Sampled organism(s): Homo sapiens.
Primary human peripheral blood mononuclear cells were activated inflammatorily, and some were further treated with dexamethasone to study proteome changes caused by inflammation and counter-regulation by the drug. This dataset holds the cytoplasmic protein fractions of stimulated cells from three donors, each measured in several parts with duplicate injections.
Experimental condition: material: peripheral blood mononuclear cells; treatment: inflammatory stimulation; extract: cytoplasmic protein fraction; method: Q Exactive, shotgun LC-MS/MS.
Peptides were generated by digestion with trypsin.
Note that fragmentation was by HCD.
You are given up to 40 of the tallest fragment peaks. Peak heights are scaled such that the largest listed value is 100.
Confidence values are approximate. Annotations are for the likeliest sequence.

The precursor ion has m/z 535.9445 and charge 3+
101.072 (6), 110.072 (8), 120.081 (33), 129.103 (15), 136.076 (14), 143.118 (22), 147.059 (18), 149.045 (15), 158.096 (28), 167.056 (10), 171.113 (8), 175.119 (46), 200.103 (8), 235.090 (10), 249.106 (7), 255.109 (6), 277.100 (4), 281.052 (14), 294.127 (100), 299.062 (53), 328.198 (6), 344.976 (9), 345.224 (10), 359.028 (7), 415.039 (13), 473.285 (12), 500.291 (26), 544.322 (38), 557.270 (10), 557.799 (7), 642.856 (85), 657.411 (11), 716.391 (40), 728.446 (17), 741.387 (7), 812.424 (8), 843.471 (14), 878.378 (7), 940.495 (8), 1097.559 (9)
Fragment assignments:
* 175.119 = y1 +R
* 345.224 = y3 +AV
* 473.285 = y4 +Q
* 544.322 = y5 +A
* 657.411 = y6 +I
* 728.446 = y7 +A
* 843.471 = y8 +D
* 500.291 = y9 2+ +R
* 557.799 = y10 2+ +D
* 642.856 = y12 2+ +GI
* 716.391 = y13 2+ +F
* 878.378 = b7
* 328.198 = y3-NH3
* 147.059 = a1
* 294.127 = a2
* 143.118 = int GI-CO
* 171.113 = int GI
* 200.103 = int AQ
* 101.072 = imm Q
* 120.081 = imm F
Potential peptides: {"(carb)-MFGIDRDAIAQAVR": "99%"}
Formula: C68H112N22O21S
Theoretical neutral mass: 1604.8093 Da
Bond coverage: 11 of 13
Species: Homo sapiens
Residues the ladder does not order: G3-I4, A12-V13